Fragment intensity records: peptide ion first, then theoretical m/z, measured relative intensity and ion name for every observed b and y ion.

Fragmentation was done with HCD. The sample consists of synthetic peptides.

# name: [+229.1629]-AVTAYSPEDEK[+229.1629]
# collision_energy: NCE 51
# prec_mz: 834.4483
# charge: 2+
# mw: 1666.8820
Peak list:
301.207 100 = b1
376.276 10 = y1
400.276 46 = b2
501.323 38 = b3
505.318 8 = y2
572.361 14 = b4
620.345 2 = y3
735.424 2 = b5
846.441 1 = y5

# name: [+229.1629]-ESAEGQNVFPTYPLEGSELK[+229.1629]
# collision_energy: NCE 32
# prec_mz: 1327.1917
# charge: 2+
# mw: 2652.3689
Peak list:
359.213 17 = b1
376.276 39 = y1
446.245 12 = b2
489.360 27 = y2
517.282 17 = b3
646.325 40 = b4
703.346 13 = b5
705.434 9 = y4
731.903 2 = y11²⁺
762.456 43 = y5
805.437 2 = y12²⁺
831.405 29 = b6
891.498 16 = y6
945.448 50 = b7
1004.583 3 = y7
1044.516 82 = b8
1101.635 84 = y8
1191.584 100 = b9
1264.699 14 = y9
1288.637 2 = b10
1365.746 5 = y10
1389.685 8 = b11
1462.799 65 = y11
1552.748 9 = b12
1609.867 15 = y12
1708.936 3 = y13
1822.979 1 = y14

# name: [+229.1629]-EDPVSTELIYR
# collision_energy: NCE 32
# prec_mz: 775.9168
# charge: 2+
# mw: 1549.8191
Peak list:
175.119 22 = y1
359.213 15 = b1
474.240 96 = b2
564.350 11 = y4
670.361 11 = b4
881.473 7 = y7
987.483 19 = b7
1077.594 100 = y9
1100.567 15 = b8
1192.621 11 = y10
1213.651 7 = b9
1376.715 4 = b10

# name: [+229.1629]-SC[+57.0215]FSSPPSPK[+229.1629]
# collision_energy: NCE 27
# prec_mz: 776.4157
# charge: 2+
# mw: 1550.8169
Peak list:
317.202 14 = b1
376.276 6 = y1
377.737 7 = y5²⁺
473.328 65 = y2
477.233 12 = b2
560.361 8 = y3
624.301 15 = b3
657.413 15 = y4
711.333 25 = b4
754.466 100 = y5
798.365 79 = b5
841.498 16 = y6
895.418 1 = b6
928.530 10 = y7
992.471 1 = b7
1075.599 4 = y8
1079.503 18 = b8

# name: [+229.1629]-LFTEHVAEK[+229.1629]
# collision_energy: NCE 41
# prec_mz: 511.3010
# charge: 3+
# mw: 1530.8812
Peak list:
343.254 22 = b1
376.276 29 = y1
406.745 2 = y5²⁺
429.240 24 = b5²⁺
478.774 1 = b6²⁺
490.323 24 = b2
505.318 24 = y2
576.355 79 = y3
591.370 33 = b3
675.424 26 = y4
720.413 100 = b4
812.483 2 = y5
857.472 6 = b5